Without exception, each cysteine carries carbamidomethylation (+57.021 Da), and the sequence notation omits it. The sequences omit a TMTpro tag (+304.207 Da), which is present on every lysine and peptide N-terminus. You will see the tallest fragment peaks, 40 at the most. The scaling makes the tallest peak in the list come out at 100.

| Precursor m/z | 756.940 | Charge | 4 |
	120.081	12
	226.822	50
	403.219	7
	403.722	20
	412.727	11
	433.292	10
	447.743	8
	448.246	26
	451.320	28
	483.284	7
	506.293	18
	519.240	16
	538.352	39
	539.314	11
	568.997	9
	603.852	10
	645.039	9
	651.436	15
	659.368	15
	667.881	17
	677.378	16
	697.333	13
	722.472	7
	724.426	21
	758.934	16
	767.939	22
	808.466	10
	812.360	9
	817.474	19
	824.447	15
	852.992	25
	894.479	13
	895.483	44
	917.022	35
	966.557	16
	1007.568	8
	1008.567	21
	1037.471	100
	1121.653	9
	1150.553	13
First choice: QKPEDQISVAQVIEEALSK - very strong, 99%
PTMs: only the fixed ones | Molecular formula: C115[13C]21H229N27[15N]6O42 | Explained intensity: 40% | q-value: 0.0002 | Protein match: tRNA pseudouridine synthase A (truA, Q6MQH6) | Species: Bdellovibrio bacteriovorus | Neutral mass: 3023.731 Da | Order not fixed by the main ion series: Q1-K2, P3-D5, I13-E15
Peak annotations:
- 433.292: b2++
- 451.320: y1
- 538.352: y2
- 603.852: b5++
- 651.436: y3
- 659.368: b6-NH3++
- 667.881: b6++
- 722.472: y4
- 724.426: b7++
- 758.934: b8-H2O++
- 767.939: b8++
- 808.466: b9-H2O++
- 817.474: b9++
- 852.992: b10++
- 917.022: b11++
- 966.557: b12++
Probably mixed in: EVGSFALLIPQDLYMDR [z=3] - b4 677.378, y5 697.333, y6 812.360, b5 824.447, b6 895.483, b7 1008.567, y8 1037.471, b8 1121.653, y9 1150.553

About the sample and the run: The biological source of the sample is Bdellovibrio bacteriovorus HD100. Experimental condition: strain: HD100 and K-12 MG1655; material: cell pellet; genotype: wild type; medium: Ca/HEPES buffer. Digestion: trypsin. MS/MS acquired on Orbitrap Fusion Lumos.